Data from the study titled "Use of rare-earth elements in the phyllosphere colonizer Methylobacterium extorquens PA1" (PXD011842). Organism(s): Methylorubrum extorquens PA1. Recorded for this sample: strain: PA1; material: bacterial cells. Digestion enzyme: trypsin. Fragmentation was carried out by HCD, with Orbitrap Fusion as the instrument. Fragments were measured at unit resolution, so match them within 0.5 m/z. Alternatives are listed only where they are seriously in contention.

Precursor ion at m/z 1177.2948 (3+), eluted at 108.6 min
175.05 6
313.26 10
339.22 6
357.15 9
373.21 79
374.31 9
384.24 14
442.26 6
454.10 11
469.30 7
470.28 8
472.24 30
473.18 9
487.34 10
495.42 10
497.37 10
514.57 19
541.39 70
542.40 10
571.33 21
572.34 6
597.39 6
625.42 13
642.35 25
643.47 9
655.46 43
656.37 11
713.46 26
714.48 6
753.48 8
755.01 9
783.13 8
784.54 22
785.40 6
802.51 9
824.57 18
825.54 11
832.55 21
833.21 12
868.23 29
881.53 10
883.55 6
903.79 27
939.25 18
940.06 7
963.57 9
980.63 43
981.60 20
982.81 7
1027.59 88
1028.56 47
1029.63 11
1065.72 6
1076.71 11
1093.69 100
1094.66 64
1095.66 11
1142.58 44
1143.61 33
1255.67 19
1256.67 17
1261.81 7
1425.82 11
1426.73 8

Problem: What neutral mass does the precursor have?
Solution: The m/z less the proton mass (1.00728), all multiplied by 3, is 3528.863 Da.

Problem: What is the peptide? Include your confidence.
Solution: AAGLALQQAGVIPASTDVAAAVEGLIDPQFNPAPTR
Posterior probability: 99%

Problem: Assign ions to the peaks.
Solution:
m/z 1093.69: b12
m/z 1027.59: y9
m/z 373.21: y3
m/z 541.39: y5
m/z 1094.66: b12 M+1
m/z 1028.56: y9 M+1
m/z 1142.58: y10
m/z 980.63: b11
m/z 655.46: y6
m/z 1143.61: y10 M+1
m/z 868.23: b19^2+
m/z 903.79: b20^2+
m/z 713.46: y13^2+
m/z 784.54: y7-18
m/z 832.55: b18^2+
m/z 981.60: b11 M+1
m/z 514.57: y9^2+
m/z 1255.67: y11
m/z 824.57: b9
m/z 939.25: b21^2+
m/z 1256.67: y11 M+1
m/z 384.24: b5
m/z 625.42: b7
m/z 1076.71: b12-17
m/z 825.54: b9 M+1
m/z 1425.82: y13
m/z 656.37: y6 M+1
m/z 881.53: b10
m/z 542.40: y5 M+1
m/z 497.37: b6
m/z 313.26: b4
m/z 963.57: b11-17
m/z 802.51: y7
m/z 374.31: y3 M+1
m/z 1426.73: y13 M+1
m/z 783.13: b17^2+
m/z 753.48: b8
m/z 1261.81: b14
m/z 469.30: a6
m/z 597.39: a7
m/z 1065.72: a12
m/z 175.05: y1